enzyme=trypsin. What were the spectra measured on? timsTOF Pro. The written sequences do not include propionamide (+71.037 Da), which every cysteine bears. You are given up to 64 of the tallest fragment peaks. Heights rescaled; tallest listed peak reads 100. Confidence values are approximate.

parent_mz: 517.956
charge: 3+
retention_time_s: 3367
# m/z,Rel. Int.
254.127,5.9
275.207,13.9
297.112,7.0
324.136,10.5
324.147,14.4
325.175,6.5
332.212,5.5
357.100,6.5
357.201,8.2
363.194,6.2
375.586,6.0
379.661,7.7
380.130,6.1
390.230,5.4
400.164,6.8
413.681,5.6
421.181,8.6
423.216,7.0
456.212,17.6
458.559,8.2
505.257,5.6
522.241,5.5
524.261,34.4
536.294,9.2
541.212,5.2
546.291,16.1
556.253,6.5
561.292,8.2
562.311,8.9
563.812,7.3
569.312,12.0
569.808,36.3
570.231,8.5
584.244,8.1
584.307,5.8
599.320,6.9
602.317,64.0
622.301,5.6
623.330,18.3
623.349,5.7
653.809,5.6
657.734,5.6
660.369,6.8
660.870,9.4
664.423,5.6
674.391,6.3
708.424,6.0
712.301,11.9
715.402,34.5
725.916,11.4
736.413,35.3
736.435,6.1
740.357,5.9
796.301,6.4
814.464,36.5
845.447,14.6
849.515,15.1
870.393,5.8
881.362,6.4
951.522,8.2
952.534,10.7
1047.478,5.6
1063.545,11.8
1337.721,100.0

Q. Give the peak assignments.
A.
275.207,y_2
390.230,y_3
505.257,y_4
602.317,y_5
715.402,y_6
814.464,y_7
951.522,y_8
569.312,y_9^2
1337.721,y_11
725.916,y_12^2
584.307,y_5-H2O
660.369,y_11-H2O^2
423.216,internal WHV
456.212,internal PDDK
524.261,internal SIWH
536.294,internal IWHV
660.870,y_11-H2O^2 isotope

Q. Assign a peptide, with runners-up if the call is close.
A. TISIWHVLPDDKK
Probability: 99%

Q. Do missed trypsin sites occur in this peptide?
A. 1 in total, after K12.

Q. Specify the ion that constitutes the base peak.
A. The ion y_11 accounts for m/z 1337.721: the last 11 residues (SIWHVLPDDKK), charge 1+.